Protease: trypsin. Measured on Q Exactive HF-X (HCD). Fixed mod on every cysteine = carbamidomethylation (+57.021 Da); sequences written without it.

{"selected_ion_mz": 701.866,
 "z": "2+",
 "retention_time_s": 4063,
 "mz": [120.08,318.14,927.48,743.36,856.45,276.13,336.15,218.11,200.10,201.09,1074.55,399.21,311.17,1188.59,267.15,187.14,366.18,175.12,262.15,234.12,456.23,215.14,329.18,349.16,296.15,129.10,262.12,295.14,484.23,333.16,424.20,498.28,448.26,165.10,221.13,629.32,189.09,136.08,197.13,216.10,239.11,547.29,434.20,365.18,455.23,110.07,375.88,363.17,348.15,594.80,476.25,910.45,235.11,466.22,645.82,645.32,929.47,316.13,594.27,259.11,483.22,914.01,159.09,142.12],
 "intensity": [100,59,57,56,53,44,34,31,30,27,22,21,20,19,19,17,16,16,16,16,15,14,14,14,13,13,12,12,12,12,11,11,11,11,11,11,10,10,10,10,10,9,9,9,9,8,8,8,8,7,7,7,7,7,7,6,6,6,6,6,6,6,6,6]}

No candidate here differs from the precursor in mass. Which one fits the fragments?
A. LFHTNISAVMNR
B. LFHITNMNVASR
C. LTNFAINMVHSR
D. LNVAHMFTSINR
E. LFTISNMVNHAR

C, sequence LTNFAINMVHSR. Per candidate, the matched b and y ions number 2 for A, 3 for B, 16 for C, 2 for D and 2 for E.

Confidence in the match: very strong, 99%
Fragment assignments:
mz,ion
175.12,y1
262.15,y2
399.21,y3
498.28,y4
629.32,y5
743.36,y6
856.45,y7
927.48,y8
1074.55,y9
1188.59,y10
594.80,y10^2
645.32,y11^2
215.14,b2
329.18,b3
476.25,b4
547.29,b5
910.45,y8-17
197.13,b2-18
311.17,b3-18
187.14,a2
448.26,a4
216.10,internal TN
234.12,internal NF-28
262.12,internal NF
333.16,internal NFA
363.17,internal TNF
434.20,internal TNFA
110.07,imm. H
120.08,imm. F
645.82,y11^2 isotope